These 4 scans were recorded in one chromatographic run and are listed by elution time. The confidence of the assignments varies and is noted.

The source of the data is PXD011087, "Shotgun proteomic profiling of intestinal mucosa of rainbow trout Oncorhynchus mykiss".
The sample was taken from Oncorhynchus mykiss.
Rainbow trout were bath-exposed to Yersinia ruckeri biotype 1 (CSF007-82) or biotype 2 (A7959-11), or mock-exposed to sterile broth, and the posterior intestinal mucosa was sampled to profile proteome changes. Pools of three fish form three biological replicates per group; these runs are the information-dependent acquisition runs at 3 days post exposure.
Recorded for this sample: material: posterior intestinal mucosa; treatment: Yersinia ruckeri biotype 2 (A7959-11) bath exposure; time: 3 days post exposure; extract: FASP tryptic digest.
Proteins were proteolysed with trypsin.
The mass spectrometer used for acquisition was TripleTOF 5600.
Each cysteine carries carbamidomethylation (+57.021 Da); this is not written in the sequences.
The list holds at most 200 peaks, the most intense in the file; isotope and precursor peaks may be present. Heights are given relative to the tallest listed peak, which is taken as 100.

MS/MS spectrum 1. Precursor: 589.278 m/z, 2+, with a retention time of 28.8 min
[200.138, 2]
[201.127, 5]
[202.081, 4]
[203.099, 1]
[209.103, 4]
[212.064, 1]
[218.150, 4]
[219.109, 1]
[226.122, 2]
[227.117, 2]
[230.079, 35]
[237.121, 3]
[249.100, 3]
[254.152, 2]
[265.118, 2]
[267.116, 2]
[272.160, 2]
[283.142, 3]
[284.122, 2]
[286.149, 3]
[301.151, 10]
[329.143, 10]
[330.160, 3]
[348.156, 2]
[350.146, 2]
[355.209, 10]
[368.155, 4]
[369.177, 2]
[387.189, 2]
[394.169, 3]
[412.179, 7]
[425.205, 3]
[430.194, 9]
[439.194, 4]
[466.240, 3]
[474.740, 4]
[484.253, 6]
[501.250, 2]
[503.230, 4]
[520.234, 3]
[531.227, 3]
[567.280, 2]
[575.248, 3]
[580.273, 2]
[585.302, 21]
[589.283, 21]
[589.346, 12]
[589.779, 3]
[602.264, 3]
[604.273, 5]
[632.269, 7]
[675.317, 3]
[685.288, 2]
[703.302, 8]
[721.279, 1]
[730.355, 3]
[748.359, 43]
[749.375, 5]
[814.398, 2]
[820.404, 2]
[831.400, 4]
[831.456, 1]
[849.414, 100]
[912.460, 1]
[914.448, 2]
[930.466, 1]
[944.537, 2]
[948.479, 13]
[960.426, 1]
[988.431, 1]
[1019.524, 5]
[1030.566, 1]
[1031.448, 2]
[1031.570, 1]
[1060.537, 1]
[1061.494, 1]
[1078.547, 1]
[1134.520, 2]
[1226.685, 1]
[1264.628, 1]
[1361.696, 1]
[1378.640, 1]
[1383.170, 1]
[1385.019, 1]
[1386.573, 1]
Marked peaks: none made
Assignment: unidentified

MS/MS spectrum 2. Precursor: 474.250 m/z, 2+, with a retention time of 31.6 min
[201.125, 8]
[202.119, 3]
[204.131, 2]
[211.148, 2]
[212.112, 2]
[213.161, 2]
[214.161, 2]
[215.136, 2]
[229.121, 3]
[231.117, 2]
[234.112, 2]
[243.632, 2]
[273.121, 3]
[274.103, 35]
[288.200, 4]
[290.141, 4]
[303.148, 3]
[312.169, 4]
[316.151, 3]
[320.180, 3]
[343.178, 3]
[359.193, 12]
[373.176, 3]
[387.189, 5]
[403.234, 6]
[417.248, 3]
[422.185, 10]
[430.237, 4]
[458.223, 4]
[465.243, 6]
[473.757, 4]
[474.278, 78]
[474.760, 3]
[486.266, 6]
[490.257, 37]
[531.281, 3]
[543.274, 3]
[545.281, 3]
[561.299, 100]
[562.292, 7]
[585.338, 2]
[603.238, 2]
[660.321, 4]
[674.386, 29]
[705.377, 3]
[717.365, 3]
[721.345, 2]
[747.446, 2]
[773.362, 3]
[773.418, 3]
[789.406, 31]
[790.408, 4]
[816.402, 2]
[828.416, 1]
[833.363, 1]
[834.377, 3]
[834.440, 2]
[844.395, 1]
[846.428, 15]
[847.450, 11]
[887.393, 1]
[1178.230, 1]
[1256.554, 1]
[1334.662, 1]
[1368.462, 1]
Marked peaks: none made
Assignment: no reliable match

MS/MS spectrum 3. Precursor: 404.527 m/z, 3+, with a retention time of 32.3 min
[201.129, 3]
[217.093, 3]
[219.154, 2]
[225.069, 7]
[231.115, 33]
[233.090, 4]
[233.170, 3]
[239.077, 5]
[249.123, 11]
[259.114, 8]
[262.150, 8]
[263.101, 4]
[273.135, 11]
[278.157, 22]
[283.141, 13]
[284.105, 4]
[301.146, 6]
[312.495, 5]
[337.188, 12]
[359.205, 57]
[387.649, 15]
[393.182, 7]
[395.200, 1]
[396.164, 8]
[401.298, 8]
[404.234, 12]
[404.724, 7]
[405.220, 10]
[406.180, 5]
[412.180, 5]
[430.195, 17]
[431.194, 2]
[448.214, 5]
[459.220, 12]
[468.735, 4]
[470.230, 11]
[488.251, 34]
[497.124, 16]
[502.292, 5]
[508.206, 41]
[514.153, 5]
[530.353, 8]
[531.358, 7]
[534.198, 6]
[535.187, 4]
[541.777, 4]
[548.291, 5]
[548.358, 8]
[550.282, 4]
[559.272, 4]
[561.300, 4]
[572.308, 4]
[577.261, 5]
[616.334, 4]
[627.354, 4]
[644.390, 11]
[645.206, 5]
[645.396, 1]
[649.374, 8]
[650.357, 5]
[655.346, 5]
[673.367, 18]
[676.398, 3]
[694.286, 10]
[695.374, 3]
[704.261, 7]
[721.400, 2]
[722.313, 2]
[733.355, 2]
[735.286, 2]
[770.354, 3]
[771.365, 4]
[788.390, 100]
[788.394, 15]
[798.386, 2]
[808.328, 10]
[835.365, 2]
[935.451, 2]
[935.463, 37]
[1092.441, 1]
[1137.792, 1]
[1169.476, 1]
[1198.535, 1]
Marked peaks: none made
Assignment: not identified

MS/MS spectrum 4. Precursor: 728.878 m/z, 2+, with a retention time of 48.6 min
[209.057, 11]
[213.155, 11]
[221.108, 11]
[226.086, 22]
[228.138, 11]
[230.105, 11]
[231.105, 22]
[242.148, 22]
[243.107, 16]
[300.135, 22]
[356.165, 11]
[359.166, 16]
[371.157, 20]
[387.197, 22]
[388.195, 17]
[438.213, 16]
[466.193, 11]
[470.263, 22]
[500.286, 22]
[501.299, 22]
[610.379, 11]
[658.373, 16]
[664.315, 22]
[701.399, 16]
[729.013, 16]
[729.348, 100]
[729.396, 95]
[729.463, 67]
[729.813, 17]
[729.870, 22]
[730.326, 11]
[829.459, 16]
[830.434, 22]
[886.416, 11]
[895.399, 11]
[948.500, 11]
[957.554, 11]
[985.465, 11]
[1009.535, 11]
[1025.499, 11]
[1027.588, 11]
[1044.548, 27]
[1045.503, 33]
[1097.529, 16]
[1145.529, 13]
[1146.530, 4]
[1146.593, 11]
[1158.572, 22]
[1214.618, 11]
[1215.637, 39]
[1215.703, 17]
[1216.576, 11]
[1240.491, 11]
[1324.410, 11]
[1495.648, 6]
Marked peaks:
* 387.197 = y3
* 500.286 = y4
* 1044.548 = y9
* 1214.618 = y11
* 243.107 = b2
* 300.135 = b3
* 226.086 = b2-17
Assignment: NQGISQTLDLPDR [possible, 45%]